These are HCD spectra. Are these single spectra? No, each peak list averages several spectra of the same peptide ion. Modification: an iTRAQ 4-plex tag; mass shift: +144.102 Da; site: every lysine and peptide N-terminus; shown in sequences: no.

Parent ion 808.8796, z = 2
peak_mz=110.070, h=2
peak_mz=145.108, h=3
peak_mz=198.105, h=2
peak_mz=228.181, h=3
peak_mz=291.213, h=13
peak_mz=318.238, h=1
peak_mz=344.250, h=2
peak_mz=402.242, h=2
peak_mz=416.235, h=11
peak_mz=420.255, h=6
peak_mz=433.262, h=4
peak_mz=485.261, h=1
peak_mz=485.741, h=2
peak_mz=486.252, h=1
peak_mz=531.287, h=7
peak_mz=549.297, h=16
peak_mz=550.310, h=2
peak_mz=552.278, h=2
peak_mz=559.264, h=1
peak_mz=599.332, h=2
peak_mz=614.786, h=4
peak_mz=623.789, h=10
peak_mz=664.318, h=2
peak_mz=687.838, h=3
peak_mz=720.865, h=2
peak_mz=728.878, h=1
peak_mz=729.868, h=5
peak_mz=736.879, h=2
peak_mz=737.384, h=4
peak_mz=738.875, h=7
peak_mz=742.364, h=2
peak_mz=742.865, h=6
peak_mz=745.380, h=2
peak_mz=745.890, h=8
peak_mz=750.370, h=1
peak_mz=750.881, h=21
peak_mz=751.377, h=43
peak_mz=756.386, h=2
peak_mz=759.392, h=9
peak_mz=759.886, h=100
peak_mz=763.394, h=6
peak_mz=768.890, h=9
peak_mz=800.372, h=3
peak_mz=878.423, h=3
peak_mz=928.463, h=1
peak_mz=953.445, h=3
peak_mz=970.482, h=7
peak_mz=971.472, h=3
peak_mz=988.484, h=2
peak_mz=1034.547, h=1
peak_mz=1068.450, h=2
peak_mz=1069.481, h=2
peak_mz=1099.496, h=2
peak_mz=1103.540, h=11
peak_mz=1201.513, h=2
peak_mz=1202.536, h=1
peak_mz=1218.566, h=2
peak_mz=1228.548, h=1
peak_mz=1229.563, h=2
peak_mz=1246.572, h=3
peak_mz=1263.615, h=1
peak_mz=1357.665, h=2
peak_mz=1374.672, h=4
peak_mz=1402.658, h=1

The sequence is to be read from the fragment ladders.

Given a precursor m/z of 808.8796 and a charge of 2+, the neutral mass equals 1615.745 Da.

y series read C-terminus first; origin at water plus a proton (19.018):
y1 291.213: +272.195 = K(+144.10)
y2 420.255: +129.042 = E
y3 549.297: +129.042 = E
y4 664.318: +115.021 = D
y5 763.394: +99.076 = V
y6 878.423: +115.029 = D
y ion 1201.513: +323.090 = a gap of unknown composition
Last y -> MH+ (whole peptide): 415.24 = perhaps D + R, after taking off the terminal +144.10 (order unknown)

From the N-terminus, the b series, with one proton (1.007) as its origin:
b2 416.235: +415.228 = perhaps D + R, after taking off the terminal +144.10 (order unknown)
b ion 1068.450: +652.215 = a gap of unknown composition
Gap between the last b ion and the whole peptide (MH+, less water): 530.29 = a gap of unknown composition

Result: [415.228][323.090]DVDEEK, incomplete where a mass is shown.

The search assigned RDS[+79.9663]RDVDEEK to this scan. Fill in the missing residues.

415.228 = [+144.1021]-RD (calculated 415.230)
323.090 = S[+79.9663]R (calculated 323.099)
Whole peptide: calculated 1615.745 Da, measured 1615.745.

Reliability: 99%
Marked peaks:
y1 +K	291.213
y2 +E	420.255
y3 +E	549.297
y4 +D	664.318
y5 +V	763.394
y6 +D	878.423
y8 +S[+79.9663]R	1201.513
b2 +RD	416.235
b7	1068.450
y2-H2O	402.242
y3-H2O	531.287
y5-H2O	745.380
y8-H3PO4	1103.540
y8-H3PO4 2+	552.278
y9-H3PO4	1218.566
b3-H3PO4	485.261
b5-H3PO4	756.386
b7-H3PO4	970.482
b7-H3PO4 2+	485.741
b9-H3PO4	1228.548
b9-H3PO4 2+	614.786
p-H3PO4 2+	759.886
p-NH3 2+	800.372
whole tag	145.108
y3 13C	550.310
b7-H3PO4 13C	971.472
y8 13C	1202.536